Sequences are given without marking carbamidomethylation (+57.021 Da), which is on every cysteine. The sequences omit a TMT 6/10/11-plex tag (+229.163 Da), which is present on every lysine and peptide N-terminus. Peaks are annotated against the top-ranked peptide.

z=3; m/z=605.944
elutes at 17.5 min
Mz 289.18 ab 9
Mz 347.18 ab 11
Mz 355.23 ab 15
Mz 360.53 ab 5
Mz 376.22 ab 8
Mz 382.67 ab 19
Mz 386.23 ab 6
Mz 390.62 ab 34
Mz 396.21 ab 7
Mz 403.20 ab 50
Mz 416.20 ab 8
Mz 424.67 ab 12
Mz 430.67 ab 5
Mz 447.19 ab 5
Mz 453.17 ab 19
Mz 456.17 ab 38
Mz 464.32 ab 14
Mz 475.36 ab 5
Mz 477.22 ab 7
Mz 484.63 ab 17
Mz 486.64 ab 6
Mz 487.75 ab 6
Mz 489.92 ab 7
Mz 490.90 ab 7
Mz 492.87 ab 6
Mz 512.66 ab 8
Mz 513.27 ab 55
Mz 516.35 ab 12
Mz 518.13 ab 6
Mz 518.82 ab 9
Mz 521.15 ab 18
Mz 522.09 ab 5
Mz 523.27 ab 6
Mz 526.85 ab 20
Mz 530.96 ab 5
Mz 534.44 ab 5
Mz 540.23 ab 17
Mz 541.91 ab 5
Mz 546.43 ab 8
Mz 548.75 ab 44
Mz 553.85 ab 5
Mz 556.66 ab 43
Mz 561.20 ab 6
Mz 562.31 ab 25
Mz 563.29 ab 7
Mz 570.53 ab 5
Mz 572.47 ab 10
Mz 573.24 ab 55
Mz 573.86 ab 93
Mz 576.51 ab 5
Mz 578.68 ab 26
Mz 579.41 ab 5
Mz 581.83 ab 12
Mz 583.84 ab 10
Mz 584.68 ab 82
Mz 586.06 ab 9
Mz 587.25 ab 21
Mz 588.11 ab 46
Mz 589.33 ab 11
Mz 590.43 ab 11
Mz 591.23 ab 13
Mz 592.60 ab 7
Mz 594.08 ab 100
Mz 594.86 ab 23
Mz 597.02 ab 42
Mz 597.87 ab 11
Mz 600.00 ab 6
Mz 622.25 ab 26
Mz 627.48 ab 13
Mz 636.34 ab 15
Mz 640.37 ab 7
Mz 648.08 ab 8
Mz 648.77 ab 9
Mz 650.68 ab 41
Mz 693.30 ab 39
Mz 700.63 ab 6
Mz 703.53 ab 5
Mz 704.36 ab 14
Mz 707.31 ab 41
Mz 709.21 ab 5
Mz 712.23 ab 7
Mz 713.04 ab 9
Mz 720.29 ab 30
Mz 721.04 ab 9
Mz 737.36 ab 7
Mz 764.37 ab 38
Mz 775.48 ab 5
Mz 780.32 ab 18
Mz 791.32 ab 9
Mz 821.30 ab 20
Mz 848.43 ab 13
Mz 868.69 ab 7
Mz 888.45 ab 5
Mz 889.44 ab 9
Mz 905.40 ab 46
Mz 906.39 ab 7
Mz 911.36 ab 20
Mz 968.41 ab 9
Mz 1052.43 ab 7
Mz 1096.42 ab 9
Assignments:
* 289.18 = y2+ +NR
* 403.20 = y3+ +N
* 516.35 = y4+ +I
* 573.24 = y5+ +G
* 720.29 = y6+ +M[+15.9949]
* 791.32 = y7+ +A
* 396.21 = y7++
* 848.43 = y8+ +G
* 424.67 = y8++
* 905.40 = y9+ +G
* 453.17 = y9++
* 518.82 = y10++ +M
* 712.23 = y14++
* 709.21 = b4+
* 780.32 = b5+ +A
* 911.36 = b6+ +M
* 968.41 = b7+ +G
* 484.63 = b7++
* 513.27 = b8++ +G
* 1096.42 = b9+ +A
* 548.75 = b9++
* 622.25 = b10++ +M[+15.9949]
* 650.68 = b11++ +G
* 707.31 = b12++ +I
* 764.37 = b13++ +N
* 821.30 = b14++ +N
* 561.20 = b3-NH3+
* 906.39 = y9+ isotope
Suggested sequence: M[+31.9898]GQMAMGGAM[+15.9949]GINNR
Match probability: 45%
Alternative assignments: MGQM[+31.9898]AMGGAM[+15.9949]GINNR - 45%
Positional isomers that this scan does not fully resolve.
Protein: Non-POU domain-containing octamer-binding protein (NONO, Q15233) | Protein positions: 384-398 | Observed mass: 1814.810 Da

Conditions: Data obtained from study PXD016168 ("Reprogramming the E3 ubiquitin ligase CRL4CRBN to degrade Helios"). In terms of species, the sample is from Homo sapiens. The sample: run type: fraction series; strain: Jurkat; material: cells; health: T-cell acute lymphoblastic leukemia cell line; time: 4 hours; tmt channels: vehicle (DMSO) x3, ALV1 1 µM, ALV2 1 µM; fraction: 1. Proteins were proteolysed with trypsin. MS/MS on Orbitrap Fusion Lumos, fragmentation by CID. Fragments were measured at unit resolution, so match them within 0.5 m/z.